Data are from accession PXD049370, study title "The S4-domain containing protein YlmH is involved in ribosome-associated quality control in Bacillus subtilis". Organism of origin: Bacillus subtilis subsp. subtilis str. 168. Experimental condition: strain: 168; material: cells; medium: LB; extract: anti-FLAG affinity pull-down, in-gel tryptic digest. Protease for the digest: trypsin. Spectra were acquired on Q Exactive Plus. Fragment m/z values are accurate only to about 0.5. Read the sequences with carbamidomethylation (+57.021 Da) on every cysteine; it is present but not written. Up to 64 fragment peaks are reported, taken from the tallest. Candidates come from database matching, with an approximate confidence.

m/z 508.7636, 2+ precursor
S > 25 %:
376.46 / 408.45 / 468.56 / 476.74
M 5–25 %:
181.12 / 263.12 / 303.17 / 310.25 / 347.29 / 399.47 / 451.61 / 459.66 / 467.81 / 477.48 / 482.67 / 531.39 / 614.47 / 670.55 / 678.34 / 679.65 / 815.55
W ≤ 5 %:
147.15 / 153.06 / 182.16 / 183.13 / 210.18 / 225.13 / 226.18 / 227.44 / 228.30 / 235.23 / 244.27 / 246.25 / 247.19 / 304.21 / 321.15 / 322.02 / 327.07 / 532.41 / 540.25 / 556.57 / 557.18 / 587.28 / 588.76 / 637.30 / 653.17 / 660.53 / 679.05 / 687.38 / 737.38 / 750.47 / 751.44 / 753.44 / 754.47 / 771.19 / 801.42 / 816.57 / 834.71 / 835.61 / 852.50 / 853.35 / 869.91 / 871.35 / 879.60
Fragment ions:
- y(7)²⁺, 408.45
- y(6), 678.34
- y(8)²⁺, 451.61
- y(7)-H2O²⁺, 399.47
- y(3), 347.29
- y(7), 815.55
- y(5), 531.39
- b(3)-NH3, 322.02
- b(8)-H2O, 852.50
- y(2), 246.25
- y(1), 147.15
- b(3)-H2O, 321.15
- b(7)-H2O, 753.44
- b(5)-NH3, 540.25
- y(2)-H2O, 228.30
- y(5) iso1, 532.41
- y(7) iso1, 816.57
Leading candidate: NSHM(ox)ALTVK - 99%
Modifications: oxidation on M4 | Formula: C42H73N13O14S | Error: +0.6 ppm